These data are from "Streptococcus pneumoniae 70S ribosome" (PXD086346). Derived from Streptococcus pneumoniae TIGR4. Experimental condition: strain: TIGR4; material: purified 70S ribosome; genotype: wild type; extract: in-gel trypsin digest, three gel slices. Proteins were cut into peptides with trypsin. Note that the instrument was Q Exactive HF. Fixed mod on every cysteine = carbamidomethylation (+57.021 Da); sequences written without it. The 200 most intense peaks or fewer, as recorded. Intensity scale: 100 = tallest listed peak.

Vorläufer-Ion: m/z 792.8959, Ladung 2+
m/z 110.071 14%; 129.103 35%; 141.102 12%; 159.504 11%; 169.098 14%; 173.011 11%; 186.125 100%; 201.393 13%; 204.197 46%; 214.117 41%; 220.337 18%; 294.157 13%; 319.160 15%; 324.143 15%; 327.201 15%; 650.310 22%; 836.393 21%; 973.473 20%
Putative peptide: NVLEGVHWSMLDGK
Match probability: 90%
Monoisotopic mass: 1583.7766 Da
Bond coverage: 5 of 13
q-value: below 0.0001
Protein: PTS system sucrose-specific EIIBCA component (SP_1884, A0A0H2URK8)
Position in protein: 131-144
Species: Streptococcus pneumoniae
Order not shown by the fragments: N1-V2, E4-H7, S9-L11, D12-K14
Matched peaks:
110.071,imm. H
129.103,y1-18
186.125,a2
214.117,b2
319.160,y3
324.143,internal HW
327.201,b3
650.310,y6
836.393,y7